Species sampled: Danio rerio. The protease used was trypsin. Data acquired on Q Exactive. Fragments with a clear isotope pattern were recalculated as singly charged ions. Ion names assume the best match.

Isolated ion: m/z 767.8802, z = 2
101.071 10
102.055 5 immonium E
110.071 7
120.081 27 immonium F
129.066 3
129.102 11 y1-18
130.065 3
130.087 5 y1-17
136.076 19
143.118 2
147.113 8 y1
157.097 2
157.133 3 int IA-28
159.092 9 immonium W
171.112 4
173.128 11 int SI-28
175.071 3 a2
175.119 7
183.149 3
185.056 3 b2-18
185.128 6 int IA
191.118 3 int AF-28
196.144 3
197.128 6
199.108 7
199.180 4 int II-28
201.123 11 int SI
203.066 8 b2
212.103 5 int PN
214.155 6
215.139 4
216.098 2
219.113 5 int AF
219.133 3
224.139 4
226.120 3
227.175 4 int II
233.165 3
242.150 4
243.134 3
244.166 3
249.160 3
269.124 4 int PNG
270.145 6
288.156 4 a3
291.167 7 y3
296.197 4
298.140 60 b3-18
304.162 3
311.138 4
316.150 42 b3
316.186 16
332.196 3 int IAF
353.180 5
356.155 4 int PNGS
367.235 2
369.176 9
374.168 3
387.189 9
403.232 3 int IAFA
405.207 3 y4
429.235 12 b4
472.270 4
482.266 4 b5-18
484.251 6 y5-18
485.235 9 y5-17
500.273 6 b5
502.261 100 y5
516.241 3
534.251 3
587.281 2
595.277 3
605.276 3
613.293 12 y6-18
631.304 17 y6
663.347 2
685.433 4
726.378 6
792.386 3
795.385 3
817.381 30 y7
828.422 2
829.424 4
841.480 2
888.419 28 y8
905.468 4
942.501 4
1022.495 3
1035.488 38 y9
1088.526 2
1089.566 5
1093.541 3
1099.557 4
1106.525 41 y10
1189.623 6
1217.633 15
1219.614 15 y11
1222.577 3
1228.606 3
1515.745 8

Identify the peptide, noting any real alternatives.
DSIIAFAWEPNGSK, probability 99%

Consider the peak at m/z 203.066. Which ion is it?
m/z 203.066 = b2; the first 2 residues (DS), charge 1+.

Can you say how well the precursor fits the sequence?
Calculated m/z 767.8805 implies an error of -0.3 ppm.

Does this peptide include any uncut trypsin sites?
None were missed.